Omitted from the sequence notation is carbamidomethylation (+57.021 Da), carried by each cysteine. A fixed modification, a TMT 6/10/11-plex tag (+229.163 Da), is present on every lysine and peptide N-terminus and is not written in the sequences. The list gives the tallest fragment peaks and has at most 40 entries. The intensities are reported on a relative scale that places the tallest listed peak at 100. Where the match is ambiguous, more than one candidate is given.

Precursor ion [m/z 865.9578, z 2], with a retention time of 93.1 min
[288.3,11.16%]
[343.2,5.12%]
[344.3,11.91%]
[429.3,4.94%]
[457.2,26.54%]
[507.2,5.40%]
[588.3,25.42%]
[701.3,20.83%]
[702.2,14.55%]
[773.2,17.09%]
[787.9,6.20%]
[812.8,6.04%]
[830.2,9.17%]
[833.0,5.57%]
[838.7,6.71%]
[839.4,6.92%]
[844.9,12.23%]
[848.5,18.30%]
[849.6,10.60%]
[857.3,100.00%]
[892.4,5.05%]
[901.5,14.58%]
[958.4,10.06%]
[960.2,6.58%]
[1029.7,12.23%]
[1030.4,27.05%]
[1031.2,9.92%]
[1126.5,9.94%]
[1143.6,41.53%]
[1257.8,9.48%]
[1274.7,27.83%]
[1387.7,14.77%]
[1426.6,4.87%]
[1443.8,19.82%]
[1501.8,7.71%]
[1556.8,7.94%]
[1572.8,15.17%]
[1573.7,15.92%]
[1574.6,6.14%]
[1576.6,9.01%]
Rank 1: NLMNAQEINGELR
Reliability: 0.99
Modifications: only the fixed ones | Elemental formula: C69[13C]4H124N21[15N]O24S | Calculated monoisotopic mass: 1729.8984 Da | Precursor error: +1.5 ppm | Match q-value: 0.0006 | Species: Paratrimastix pyriformis | Neutral mass: 1729.901 Da
Assignments:
y2: 288.3
b1: 344.3
a2: 429.3
b2: 457.2
y5 or b3: 588.3
y6: 701.3
b5: 773.2
y7: 830.2
parent-H2O++: 857.3
b6: 901.5
y8: 958.4
y9: 1029.7
b7: 1030.4
b7 isotope: 1031.2
b8-NH3 or y10-NH3: 1126.5
y10 or b8: 1143.6
b9: 1257.8
y11: 1274.7
y12: 1387.7
b11-NH3: 1426.6
b11: 1443.8
b12: 1556.8

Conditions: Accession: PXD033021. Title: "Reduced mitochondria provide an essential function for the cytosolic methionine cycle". organism=Paratrimastix pyriformis. Recorded for this sample: material: cells; tmt channels: differential centrifugation subcellular fractions (LOPIT). The protease used was trypsin. Tandem mass spectra were obtained on Orbitrap Fusion by means of CID fragmentation. Expect fragment mass errors of up to 0.5 m/z.